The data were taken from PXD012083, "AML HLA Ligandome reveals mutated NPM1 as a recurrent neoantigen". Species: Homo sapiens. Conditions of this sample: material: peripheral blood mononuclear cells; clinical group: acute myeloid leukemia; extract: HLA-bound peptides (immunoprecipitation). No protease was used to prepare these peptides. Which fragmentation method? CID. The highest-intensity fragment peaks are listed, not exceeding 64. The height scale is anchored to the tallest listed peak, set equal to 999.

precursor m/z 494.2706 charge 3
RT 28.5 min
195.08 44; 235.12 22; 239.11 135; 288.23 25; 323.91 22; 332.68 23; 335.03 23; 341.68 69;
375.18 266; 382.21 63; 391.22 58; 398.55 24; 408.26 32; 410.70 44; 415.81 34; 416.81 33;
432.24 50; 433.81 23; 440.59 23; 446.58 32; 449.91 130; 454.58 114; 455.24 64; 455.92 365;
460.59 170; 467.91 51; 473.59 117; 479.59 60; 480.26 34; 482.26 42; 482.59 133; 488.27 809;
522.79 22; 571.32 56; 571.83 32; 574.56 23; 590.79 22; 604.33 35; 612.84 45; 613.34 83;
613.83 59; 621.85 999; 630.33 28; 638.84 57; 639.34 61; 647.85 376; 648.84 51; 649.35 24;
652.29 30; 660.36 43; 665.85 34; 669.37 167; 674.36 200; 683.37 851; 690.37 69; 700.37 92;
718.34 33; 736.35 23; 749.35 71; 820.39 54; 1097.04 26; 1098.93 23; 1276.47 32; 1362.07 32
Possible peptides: {"THTRVSVQRTQAP": "99%"}
Mods: none
Chemical formula: C61H105N23O20
Error: -0.4 ppm
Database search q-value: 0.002
From protein: Small ribosomal subunit protein uS5 (RPS2, P15880)
Location: 276-288
Protein's organism: Homo sapiens
Stretches of unproven order: R4-S6, R9-Q11
Fragment assignments:
y6	700.37
y10^2+	571.32
y11^2+	621.85
y12^2+	690.37
y12^3+	460.59
b2	239.11
b6^2+	341.68
b7^2+	391.22
b8^2+	455.24
b11^2+	647.85
b12^2+	683.37
y11-H2O^2+	612.84
y11-NH3^2+	613.34
b6-H2O^2+	332.68
b7-H2O^2+	382.21
b11-H2O^2+	638.84
b11-NH3^2+	639.34
b12-H2O^2+	674.36
prec-H2O^3+	488.27